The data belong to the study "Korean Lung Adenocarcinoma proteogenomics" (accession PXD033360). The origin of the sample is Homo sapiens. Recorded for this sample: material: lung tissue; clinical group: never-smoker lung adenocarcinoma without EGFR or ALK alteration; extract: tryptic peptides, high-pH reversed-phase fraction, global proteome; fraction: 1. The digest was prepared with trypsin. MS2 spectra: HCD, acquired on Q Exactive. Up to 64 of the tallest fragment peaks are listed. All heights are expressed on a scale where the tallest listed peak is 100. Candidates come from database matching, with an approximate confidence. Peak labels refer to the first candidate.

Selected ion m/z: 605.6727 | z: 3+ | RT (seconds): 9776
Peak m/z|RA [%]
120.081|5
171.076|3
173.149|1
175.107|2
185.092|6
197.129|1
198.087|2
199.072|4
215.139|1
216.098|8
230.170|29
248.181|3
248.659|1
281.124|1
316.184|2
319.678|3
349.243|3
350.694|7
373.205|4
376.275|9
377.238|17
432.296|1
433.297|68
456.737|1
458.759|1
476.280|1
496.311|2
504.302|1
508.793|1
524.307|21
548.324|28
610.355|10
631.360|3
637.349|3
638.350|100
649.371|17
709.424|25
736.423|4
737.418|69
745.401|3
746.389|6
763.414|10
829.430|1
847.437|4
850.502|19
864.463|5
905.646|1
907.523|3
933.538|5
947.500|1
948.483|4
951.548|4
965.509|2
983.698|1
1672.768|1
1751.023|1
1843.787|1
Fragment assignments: 376.275 is y1 +K(tmt), 433.297 is y2 +G, 548.324 is y3 +D, 649.371 is y4 +T, 763.414 is y5 +N, 864.463 is y6 +T, 965.509 is y7 +T, 377.238 is b1 +(tmt)-F, 524.307 is b2 +F, 638.350 is b3 +N, 737.418 is b4 +V, 850.502 is b5 +L, 951.548 is b6 +T, 631.360 is y4-H2O, 316.184 is y4-H2O++, 745.401 is y5-H2O, 746.389 is y5-NH3, 373.205 is y5-H2O++, 847.437 is y6-NH3, 947.500 is y7-H2O, 948.483 is y7-NH3, 637.349 is y10-H2O++, 933.538 is b6-H2O, 349.243 is a1, 496.311 is a2, 610.355 is a3, 709.424 is a4, 197.129 is internal LT-H2O, 198.087 is internal TN-H2O, 215.139 is internal LT, 216.098 is internal TN, 120.081 is imm F, 230.170 is whole tag
Top hit: (tmt)-FFNVLTTNTDGK(tmt) (99%)
Calculated mass: 1813.9980 Da; Precursor mass error: -0.9 ppm; Cleavages seen: 11 of 11; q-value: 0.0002; Species: Homo sapiens; Precursor neutral mass: 1813.996 Da; Order taken from the database: none